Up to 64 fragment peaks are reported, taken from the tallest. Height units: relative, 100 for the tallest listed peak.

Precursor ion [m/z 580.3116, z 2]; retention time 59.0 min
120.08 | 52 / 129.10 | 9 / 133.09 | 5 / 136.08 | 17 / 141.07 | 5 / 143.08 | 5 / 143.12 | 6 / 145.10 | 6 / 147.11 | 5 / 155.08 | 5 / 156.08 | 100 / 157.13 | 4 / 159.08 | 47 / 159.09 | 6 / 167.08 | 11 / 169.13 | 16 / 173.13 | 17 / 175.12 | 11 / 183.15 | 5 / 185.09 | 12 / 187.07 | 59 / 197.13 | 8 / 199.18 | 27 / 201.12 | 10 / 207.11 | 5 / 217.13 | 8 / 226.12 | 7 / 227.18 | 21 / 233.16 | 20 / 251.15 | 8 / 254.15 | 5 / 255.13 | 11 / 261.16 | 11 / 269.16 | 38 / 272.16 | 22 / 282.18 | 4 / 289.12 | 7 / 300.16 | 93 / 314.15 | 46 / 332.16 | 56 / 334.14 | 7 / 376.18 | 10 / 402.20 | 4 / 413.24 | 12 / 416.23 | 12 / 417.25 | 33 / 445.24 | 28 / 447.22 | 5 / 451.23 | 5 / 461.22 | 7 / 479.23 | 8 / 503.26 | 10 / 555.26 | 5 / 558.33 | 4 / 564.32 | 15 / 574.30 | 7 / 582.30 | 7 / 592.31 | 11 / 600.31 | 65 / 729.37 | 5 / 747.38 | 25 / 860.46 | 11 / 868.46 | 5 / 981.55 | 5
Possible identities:
#1 DAILFPSFIH [0.50]
#2 DALLFPSFIH [0.50]
These differ only by I and L, which have the same mass.
Peaks accounted for, taking the likeliest candidate:
120.08: Imm-F
156.08: y1
159.08: a2
167.08: internal-PS-H2O
185.09: internal-PS
187.07: b2
199.18: internal-IL-CO
227.18: internal-IL
233.16: internal-LF-CO
251.15: y2-H2O
261.16: internal-LF
269.16: y2
272.16: a3
300.16: b3
314.15: internal-FPS-H2O
332.16: internal-FPS
413.24: b4
416.23: y3
445.24: internal-LFPS
479.23: internal-FPSF
503.26: y4
582.30: y5-H2O
600.31: y5
729.37: y6-H2O
747.38: y6
860.46: y7

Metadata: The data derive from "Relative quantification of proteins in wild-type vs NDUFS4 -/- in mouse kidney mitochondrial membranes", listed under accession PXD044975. Taxon: Mus musculus. Protease for the digest: trypsin. Spectra were recorded on Q Exactive HF using HCD fragmentation.